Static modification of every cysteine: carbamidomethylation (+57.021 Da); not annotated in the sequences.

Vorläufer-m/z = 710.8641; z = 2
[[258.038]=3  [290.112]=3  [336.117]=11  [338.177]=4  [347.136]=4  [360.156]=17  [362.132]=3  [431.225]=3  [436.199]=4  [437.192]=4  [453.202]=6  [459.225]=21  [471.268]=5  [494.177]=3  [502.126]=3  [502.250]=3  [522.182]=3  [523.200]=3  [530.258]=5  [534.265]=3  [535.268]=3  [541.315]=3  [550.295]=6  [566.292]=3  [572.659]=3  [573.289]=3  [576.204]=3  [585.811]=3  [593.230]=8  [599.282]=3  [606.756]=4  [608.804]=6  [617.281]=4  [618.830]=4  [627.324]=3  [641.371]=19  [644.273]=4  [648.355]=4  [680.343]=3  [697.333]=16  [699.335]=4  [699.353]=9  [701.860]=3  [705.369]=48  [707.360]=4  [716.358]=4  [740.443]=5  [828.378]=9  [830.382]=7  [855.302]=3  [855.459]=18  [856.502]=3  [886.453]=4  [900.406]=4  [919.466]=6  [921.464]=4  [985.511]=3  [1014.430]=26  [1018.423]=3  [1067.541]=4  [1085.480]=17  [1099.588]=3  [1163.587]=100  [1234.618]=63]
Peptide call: SVAPFDVGIVNM(ox)R
Posterior probability: 0.99
Mods: oxidation on M12 | Intensity explained: 57% | Bonds covered: 9 of 12 | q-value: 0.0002 | Protein: Proline--tRNA ligase (proS, B8GWT1) | Peptide ends: one end was not made by the enzyme | Order taken from the database: S1-V2, P4-F5, M12-R13
Peak identities: 436.199 (y3), 535.268 (y4), 648.355 (y5), 705.369 (y6), 919.466 (y8), 1163.587 (y10), 1234.618 (y11), 617.281 (b6), 716.358 (b7), 886.453 (b9), 1099.588 (b11), 471.268 (y4-64), 641.371 (y6-64), 740.443 (y7-64), 573.289 (y10-18^2+), 608.804 (y11-18^2+), 599.282 (b6-18), 701.860 (precursor-18^2+), 360.156 (PFD internal), 459.225 (PFDV internal)

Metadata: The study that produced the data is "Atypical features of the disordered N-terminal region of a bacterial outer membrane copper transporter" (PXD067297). The analysed material came from Caulobacter vibrioides NA1000. Experimental condition: strain: NA1000; medium: PYE. The digesting enzyme was trypsin. What were the spectra measured on? timsTOF Pro.